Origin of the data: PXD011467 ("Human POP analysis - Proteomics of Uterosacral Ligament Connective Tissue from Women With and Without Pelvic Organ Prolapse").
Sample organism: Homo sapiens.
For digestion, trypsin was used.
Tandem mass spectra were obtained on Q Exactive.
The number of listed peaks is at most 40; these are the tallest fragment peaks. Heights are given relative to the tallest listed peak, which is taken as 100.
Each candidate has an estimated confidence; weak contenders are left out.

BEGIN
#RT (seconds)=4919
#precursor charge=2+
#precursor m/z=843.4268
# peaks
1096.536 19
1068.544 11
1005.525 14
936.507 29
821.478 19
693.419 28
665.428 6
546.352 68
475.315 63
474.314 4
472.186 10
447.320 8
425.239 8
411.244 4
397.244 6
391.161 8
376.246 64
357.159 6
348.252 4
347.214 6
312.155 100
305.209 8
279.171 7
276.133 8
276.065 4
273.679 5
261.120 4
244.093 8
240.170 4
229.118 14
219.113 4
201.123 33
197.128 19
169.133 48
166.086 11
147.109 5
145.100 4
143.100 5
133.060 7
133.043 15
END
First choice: [+304.2054]-AVAFQDC[+57.0215]PVDLF
Probability: 99%
PTMs: an iTRAQ 8-plex tag on the N-terminus and carbamidomethylation on C7; Molecular formula: C70[13C]7H116N17[15N]O22S; Calculated monoisotopic mass: 1684.8437 Da; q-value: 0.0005; From protein: Collagen alpha-1(VI) chain (COL6A1, P12109); Residues: 28-39; Species: Homo sapiens; Measured neutral mass: 1684.839 Da; Residues the ladder does not order: P8-D10
Ion assignments: 133.043: immonium C(cam), 166.086: y1, 169.133: int(PV-28), 197.128: int(PV), 201.123: int(DL-28), 219.113: int(AF), 229.118: int(DL), 244.093: int(QD), 276.065: int(DC[+57.0215]), 276.133: int(FQ), 279.171: y2, 305.209: tag ion, 312.155: int(PVD), 348.252: a1, 357.159: int(C[+57.0215]PV), 376.246: b1, 391.161: int(FQD), 425.239: int(PVDL), 447.320: a2, 472.186: int(DC[+57.0215]PV), 475.315: b2, 546.352: b3, 665.428: a4, 693.419: b4, 821.478: b5, 936.507: b6, 1068.544: a7, 1096.536: b7